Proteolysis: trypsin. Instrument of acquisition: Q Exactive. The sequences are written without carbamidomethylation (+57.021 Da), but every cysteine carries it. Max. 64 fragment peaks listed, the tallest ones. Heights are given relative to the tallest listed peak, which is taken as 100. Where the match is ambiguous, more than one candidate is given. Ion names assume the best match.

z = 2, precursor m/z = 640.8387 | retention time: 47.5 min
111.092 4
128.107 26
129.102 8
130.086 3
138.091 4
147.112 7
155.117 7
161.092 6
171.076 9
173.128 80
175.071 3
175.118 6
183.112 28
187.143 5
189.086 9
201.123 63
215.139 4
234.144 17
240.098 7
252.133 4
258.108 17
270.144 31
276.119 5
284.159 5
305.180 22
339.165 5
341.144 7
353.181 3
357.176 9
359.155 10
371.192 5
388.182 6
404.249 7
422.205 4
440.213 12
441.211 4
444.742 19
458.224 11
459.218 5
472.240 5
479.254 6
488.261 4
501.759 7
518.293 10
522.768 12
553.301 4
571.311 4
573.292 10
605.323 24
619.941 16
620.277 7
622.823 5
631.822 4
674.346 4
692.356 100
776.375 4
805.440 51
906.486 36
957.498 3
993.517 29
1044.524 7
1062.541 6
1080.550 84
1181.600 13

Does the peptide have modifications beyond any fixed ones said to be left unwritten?
None.

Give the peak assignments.
ion	m/z
y1+ +K	147.112
y2+ +S	234.144
y3+ +A	305.180
y4+ +V	404.249
y5+ +N	518.293
y6+ +S	605.323
y7+ +S	692.356
y8+ +I	805.440
y9+ +T	906.486
y10+ +S	993.517
y11+ +S	1080.550
y12+ +T	1181.600
b2+ +VT	201.123
y1-H2O+	129.102
y1-NH3+	130.086
y7-H2O+	674.346
y9-H2O++	444.742
y10-H2O++	488.261
y11-H2O+	1062.541
b2-H2O+	183.112
b3-H2O+	270.144
b4-H2O+	357.176
b5-H2O+	458.224
b6-H2O+	571.311
a2+	173.128
int TS-CO	161.092
int TS-H2O	171.076
int SS	175.071
int TI-CO	187.143
int TS	189.086
int TI	215.139
int TSS-H2O	258.108
int TSS	276.119
int SSNV	388.182

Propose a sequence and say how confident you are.
VTSSTISSNVASK
Confidence in the match: 0.99
Also possible: n/a

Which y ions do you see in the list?
y1, y2, y3, y4, y5, y6, y7, y8, y9, y10, y11 and y12.